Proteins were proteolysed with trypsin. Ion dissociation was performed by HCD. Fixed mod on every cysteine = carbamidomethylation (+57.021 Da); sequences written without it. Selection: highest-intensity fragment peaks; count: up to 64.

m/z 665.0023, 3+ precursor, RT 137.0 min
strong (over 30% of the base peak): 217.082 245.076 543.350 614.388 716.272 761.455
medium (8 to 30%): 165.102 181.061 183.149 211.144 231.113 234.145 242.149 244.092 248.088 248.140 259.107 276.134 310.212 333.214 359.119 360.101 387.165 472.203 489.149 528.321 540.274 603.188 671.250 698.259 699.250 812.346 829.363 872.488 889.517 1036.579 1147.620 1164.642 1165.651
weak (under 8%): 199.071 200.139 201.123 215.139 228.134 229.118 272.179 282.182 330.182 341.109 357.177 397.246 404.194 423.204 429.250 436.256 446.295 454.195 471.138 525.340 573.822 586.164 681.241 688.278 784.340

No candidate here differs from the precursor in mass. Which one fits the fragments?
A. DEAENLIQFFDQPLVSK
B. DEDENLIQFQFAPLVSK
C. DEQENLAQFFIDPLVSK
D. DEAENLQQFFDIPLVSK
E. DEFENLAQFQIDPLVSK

B
How many b and y ions match? 6 for A, 16 for B, 6 for C, 6 for D and 6 for E.

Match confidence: confident, 99%
Annotated peaks:
  183.149 int. PL-CO
  200.139 int. NL-CO
  211.144 int. PL
  215.139 y4-NH3^2
  217.082 a2
  228.134 int. NL
  234.145 y2
  242.149 int. IQ
  244.092 int. EN
  245.076 b2
  248.140 int. QF-CO
  272.179 y5^2
  276.134 int. QF
  282.182 int. APL
  310.212 int. PLV
  333.214 y3
  341.109 int. DEN-H2O
  357.177 int. ENL
  359.119 int. DEN
  360.101 b3
  397.246 int. PLVS
  404.194 int. QFQ
  423.204 int. FQF
  429.250 int. FAPL
  436.256 y8-H2O^2
  446.295 y4
  471.138 b4-H2O
  472.203 int. DENL
  489.149 b4
  525.340 y5-H2O
  543.350 y5
  573.822 y10-H2O^2
  586.164 b5-NH3
  603.188 b5
  614.388 y6
  688.278 a6
  698.259 b6-H2O
  699.250 b6-NH3
  716.272 b6
  761.455 y7
  829.363 b7
  872.488 y8-NH3
  889.517 y8
  1036.579 y9
  1147.620 y10-NH3
  1164.642 y10
  1165.651 y10 13C